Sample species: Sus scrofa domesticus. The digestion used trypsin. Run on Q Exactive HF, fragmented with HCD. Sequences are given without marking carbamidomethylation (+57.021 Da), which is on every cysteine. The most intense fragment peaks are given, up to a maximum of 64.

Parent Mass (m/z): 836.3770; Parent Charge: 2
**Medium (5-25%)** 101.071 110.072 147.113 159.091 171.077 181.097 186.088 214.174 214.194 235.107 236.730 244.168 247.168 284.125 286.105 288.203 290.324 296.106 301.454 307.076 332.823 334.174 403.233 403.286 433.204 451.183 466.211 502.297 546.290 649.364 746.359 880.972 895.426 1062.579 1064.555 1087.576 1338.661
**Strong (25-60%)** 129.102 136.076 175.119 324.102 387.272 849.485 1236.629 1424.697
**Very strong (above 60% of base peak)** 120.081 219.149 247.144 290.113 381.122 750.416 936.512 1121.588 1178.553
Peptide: YCGIPGEYWLGNDK
Certainty: 99%
PTMs: only the fixed ones | Elemental formula: C76H106N18O23S | Precursor mass error: -0.3 ppm | Neutral mass: 1670.739 Da
Peak assignments: 129.102 [y1-H2O], 136.076 [imm(Y)], 147.113 [y1], 159.091 [imm(W)], 284.125 [int. PGE], 296.106 [a2], 324.102 [b2], 381.122 [b3], 433.204 [y4], 546.290 [y5], 895.426 [y7], 1178.553 [y10]